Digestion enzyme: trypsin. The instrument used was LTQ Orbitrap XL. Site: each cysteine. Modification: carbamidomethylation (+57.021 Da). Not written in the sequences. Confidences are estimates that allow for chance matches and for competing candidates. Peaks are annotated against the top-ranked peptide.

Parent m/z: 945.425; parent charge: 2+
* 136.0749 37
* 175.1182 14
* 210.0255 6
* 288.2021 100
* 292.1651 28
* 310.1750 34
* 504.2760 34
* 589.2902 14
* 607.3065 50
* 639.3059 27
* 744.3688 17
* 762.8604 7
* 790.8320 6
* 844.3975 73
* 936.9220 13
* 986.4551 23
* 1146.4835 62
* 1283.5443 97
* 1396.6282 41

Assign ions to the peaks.
136.07 immonium Y; 292.17 y(2)-H2O; 310.18 y(2); 589.29 b(5)-H2O; 607.31 b(5); 639.31 y(6); 744.37 b(6); 762.86 y(13)++; 844.40 y(14)++; 986.46 y(9); 1146.48 y(10); 1283.54 y(11); 1396.63 y(12)

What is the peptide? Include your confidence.
  SDYKLHCFAESGNAYK (near certain)

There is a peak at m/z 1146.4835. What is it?
Peak m/z 1146.4835 -> y(10): the last 10 residues (CFAESGNAYK), charge 1+.

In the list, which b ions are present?
b5 and b6.